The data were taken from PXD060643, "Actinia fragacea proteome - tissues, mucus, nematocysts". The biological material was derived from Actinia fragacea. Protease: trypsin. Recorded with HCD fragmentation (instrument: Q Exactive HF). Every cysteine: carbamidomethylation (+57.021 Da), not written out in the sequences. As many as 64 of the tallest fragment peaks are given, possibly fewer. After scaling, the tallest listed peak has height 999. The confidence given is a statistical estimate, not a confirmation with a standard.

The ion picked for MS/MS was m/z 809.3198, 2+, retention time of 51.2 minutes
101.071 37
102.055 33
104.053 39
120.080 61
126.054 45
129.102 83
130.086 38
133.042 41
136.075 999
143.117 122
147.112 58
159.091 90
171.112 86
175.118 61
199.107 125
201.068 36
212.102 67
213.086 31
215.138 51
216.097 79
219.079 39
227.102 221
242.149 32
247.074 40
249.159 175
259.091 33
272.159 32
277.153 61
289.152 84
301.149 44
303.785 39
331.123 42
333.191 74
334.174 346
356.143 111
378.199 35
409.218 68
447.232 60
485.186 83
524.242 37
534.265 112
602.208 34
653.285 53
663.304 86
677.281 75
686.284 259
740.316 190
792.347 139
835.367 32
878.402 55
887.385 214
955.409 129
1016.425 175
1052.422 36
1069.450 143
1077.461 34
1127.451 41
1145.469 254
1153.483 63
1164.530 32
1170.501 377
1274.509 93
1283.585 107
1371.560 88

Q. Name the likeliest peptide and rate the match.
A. MDPEEEFSEDSFR
Match probability: 0.99
Next best: none

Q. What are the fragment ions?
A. 102.055: imm E, 104.053: imm M, 120.080: imm F, 175.118: y1, 219.079: a2, 247.074: b2, 356.143: PEE internal, 409.218: y3, 485.186: PEEE internal, 524.242: y4, 602.208: b5, 653.285: y5, 677.281: y11-18^2+, 686.284: y11^2+, 740.316: y6, 887.385: y7, 1016.425: y8, 1127.451: y9-18, 1145.469: y9, 1274.509: y10, 1371.560: y11

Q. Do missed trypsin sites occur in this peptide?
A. Count: 0.

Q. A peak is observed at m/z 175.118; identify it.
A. m/z 175.118 corresponds to y1, i.e. the last residue (R), charge 1+.